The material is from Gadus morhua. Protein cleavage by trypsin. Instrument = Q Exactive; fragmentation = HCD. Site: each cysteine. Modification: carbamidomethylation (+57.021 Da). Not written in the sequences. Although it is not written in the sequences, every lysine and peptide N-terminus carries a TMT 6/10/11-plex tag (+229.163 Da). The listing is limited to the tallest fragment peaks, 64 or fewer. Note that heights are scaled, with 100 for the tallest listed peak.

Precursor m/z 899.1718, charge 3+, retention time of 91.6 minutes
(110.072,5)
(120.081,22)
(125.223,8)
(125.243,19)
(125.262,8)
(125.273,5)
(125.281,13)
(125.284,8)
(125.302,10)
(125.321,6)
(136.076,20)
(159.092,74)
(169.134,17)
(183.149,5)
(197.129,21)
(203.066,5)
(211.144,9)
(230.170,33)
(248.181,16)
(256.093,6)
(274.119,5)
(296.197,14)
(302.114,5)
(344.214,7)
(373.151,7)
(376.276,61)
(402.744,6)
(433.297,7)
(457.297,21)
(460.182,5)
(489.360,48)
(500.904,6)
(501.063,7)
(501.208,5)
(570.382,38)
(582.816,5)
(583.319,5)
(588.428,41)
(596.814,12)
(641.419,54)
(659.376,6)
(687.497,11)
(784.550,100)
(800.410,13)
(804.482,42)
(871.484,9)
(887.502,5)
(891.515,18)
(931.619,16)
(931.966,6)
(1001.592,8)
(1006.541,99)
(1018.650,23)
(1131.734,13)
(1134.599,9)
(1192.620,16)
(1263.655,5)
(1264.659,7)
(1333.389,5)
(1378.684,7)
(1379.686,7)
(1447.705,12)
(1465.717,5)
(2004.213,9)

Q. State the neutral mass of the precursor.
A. (m/z − 1.00728) × 3 = 2694.494 Da.

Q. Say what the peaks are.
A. y1 +K = 376.276 | y2 +I = 489.360 | y3 +V = 588.428 | y4 +V = 687.497 | y5 +P = 784.550 | y6 +F = 931.619 | y7 +S = 1018.650 | y8 +I = 1131.734 | b1 +N = 344.214 | b2 +L = 457.297 | b3 +I = 570.382 | b4 +A = 641.419 | b5 +Y = 804.482 | b6 +S = 891.515 | b7 +D = 1006.541 | b8 +W = 1192.620 | b9 +A = 1263.655 | b10 +D = 1378.684 | b11 +S = 1465.717 | b11-H2O = 1447.705 | int PV-CO = 169.134 | int PV = 197.129 | int SD = 203.066 | int DW-CO = 274.119 | int PVV = 296.197 | int DW = 302.114 | int DWA = 373.151 | int SDWA = 460.182 | immonium F = 120.081 | immonium Y = 136.076 | immonium W = 159.092 | whole tag = 230.170 | b9 isotope = 1264.659 | b10 isotope = 1379.686

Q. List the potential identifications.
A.
- NLIAYSDWADSVISFPVVIK, 99%

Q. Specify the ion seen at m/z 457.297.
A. m/z 457.297 is labelled b2, which refers to the first 2 residues (NL), charge 1+.

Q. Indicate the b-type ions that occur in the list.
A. b1, b2, b3, b4, b5, b6, b7, b8, b9, b10 and b11.

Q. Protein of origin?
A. Complement component C7 (c7a, A0A8C5ATB1), residues 426 to 445.

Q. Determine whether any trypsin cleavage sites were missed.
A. No.